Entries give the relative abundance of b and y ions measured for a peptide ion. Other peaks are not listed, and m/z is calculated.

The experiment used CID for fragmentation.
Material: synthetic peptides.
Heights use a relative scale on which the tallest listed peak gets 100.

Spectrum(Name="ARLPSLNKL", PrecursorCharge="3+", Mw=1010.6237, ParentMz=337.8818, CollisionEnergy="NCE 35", mz_array=[132.102, 171.118, 219.645, 228.146, 244.166, 260.197, 263.161, 319.703, 336.208, 341.230, 374.240, 376.724, 392.750, 438.282, 440.772, 470.801, 487.324, 525.314, 574.356, 638.398, 671.409, 752.441], intensity_array=[9, 1, 12, 13, 31, 31, 70, 79, 1, 4, 100, 2, 8, 1, 23, 1, 61, 35, 20, 2, 1, 1], ion=["y1", "b3^2", "b4^2", "b2", "y4^2", "y2", "b5^2", "b6^2", "y6^2", "b3", "y3", "b7^2", "y7^2", "b4", "b8^2", "y8^2", "y4", "b5", "y5", "b6", "y6", "b7"])

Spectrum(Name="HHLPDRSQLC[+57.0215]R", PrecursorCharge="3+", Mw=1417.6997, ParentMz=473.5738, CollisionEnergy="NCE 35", mz_array=[138.066, 168.078, 175.119, 194.608, 243.135, 275.125, 288.650, 332.166, 335.150, 378.699, 388.209, 410.216, 422.215, 448.234, 467.730, 485.262, 486.244, 516.256, 542.786, 572.798, 576.292, 600.289, 622.801, 641.328, 663.324, 756.390, 819.425, 934.452, 971.481, 1031.505, 1084.565, 1144.589], intensity_array=[1, 1, 1, 1, 1, 28, 1, 1, 1, 1, 6, 17, 2, 2, 22, 1, 1, 81, 2, 100, 9, 7, 2, 84, 2, 1, 1, 1, 1, 1, 1, 1], ion=["b2^2", "y2^2", "y1", "b3^2", "b4^2", "b2", "y4^2", "y5^2", "y2", "b6^2", "b3", "y6^2", "b7^2", "y3", "y7^2", "b4", "b8^2", "y8^2", "b9^2", "y9^2", "y4", "b5", "b10^2", "y10^2", "y5", "b6", "y6", "y7", "b8", "y8", "b9", "y9"])

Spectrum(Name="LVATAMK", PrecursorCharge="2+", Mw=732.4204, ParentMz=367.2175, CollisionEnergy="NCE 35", mz_array=[147.113, 213.160, 261.141, 278.153, 284.197, 349.190, 385.245, 456.282, 521.275, 587.322, 620.344], intensity_array=[20, 22, 15, 19, 4, 100, 4, 60, 58, 16, 27], ion=["y1", "b2", "y5^2", "y2", "b3", "y3", "b4", "b5", "y5", "b6", "y6"])

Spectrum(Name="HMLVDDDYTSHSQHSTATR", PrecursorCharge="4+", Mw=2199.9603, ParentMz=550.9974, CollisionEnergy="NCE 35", mz_array=[175.119, 224.786, 241.133, 268.145, 269.107, 276.167, 298.647, 336.675, 342.169, 347.204, 356.160, 382.191, 400.704, 404.862, 444.220, 448.251, 459.216, 481.259, 495.205, 497.559, 510.549, 512.750, 535.283, 535.901, 545.729, 556.235, 556.266, 574.243, 585.246, 589.245, 596.286, 606.789, 607.266, 618.929, 642.608, 657.775, 672.342, 676.290, 688.321, 688.641, 701.291, 711.313, 745.835, 765.320, 800.401, 803.348, 826.340, 833.849, 860.862, 877.365, 887.433, 910.396, 927.889, 963.408, 989.403, 1013.932, 1024.492, 1090.451, 1177.483, 1314.542, 1529.633], intensity_array=[1, 7, 3, 3, 33, 4, 2, 7, 3, 11, 1, 9, 3, 18, 10, 25, 82, 22, 11, 78, 3, 41, 69, 69, 2, 15, 15, 18, 31, 9, 26, 100, 100, 4, 3, 9, 19, 3, 17, 17, 4, 39, 14, 25, 4, 10, 94, 8, 34, 1, 7, 15, 2, 1, 14, 1, 1, 2, 1, 1, 1], ion=["y1", "y6^3", "b4^2", "y5^2", "b2", "y2", "b5^2", "y6^2", "y9^3", "y3", "b6^2", "b3", "y7^2", "y11^3", "y8^2", "y4", "y12^3", "b4", "b8^2", "y13^3", "b13^3", "y9^2", "y5", "y14^3", "b9^2", "b14^3", "y10^2", "y15^3", "b15^3", "b10^2", "b5", "y11^2", "y16^3", "b16^3", "b17^3", "b11^2", "y6", "b18^3", "y12^2", "y18^3", "b12^2", "b6", "y13^2", "b13^2", "y7", "y14^2", "b7", "b14^2", "y15^2", "b15^2", "y8", "y16^2", "b16^2", "b17^2", "b8", "b18^2", "y9", "b9", "b10", "b11", "b13"])

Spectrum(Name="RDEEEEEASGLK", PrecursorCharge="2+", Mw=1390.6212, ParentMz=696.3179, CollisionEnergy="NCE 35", mz_array=[260.197, 272.135, 317.218, 367.190, 394.656, 401.178, 404.250, 431.711, 459.178, 475.287, 494.696, 496.233, 530.221, 538.212, 566.723, 604.330, 618.267, 659.263, 733.373, 788.306, 862.415, 917.348, 988.385, 991.458, 1075.417, 1120.500, 1132.439, 1235.527, 1245.523], intensity_array=[8, 13, 20, 1, 1, 10, 30, 1, 8, 38, 8, 1, 23, 3, 3, 24, 1, 30, 14, 38, 16, 82, 44, 12, 35, 11, 96, 7, 100], ion=["y2", "b2", "y3", "y7^2", "b6^2", "b3", "y4", "y8^2", "b7^2", "y5", "b8^2", "y9^2", "b4", "b9^2", "b10^2", "y6", "y11^2", "b5", "y7", "b6", "y8", "b7", "b8", "y9", "b9", "y10", "b10", "y11", "b11"])

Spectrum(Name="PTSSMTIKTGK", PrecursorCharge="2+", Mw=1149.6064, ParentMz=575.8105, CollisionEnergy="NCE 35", mz_array=[199.108, 204.134, 286.140, 305.182, 324.208, 373.172, 423.723, 433.244, 433.277, 474.247, 476.760, 502.758, 504.212, 527.284, 546.361, 605.260, 647.409, 718.344, 778.449, 846.439, 865.481, 947.487, 952.513, 1004.508, 1053.561], intensity_array=[15, 6, 6, 24, 1, 16, 3, 31, 31, 11, 33, 20, 15, 50, 28, 8, 51, 8, 22, 15, 30, 15, 100, 19, 25], ion=["b2", "y2", "b3", "y3", "y6^2", "b4", "b8^2", "y8^2", "y4", "b9^2", "y9^2", "b10^2", "b5", "y10^2", "y5", "b6", "y6", "b7", "y7", "b8", "y8", "b9", "y9", "b10", "y10"])

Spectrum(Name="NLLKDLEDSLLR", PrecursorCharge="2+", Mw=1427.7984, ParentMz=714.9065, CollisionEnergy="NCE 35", mz_array=[228.134, 288.203, 341.218, 349.216, 366.698, 401.287, 423.240, 469.313, 471.251, 488.319, 514.767, 544.801, 571.309, 584.340, 601.343, 603.346, 657.885, 697.424, 732.389, 826.467, 845.473, 941.494, 960.500, 1028.526, 1088.595, 1141.610, 1201.679, 1254.694, 1314.763], intensity_array=[6, 2, 21, 1, 1, 2, 1, 1, 2, 38, 1, 25, 1, 10, 54, 20, 11, 23, 20, 7, 30, 20, 100, 2, 59, 2, 19, 3, 1], ion=["b2", "y2", "b3", "b6^2", "y6^2", "y3", "y7^2", "b4", "b8^2", "y4", "b9^2", "y9^2", "b10^2", "b5", "y10^2", "y5", "y11^2", "b6", "y6", "b7", "y7", "b8", "y8", "b9", "y9", "b10", "y10", "b11", "y11"])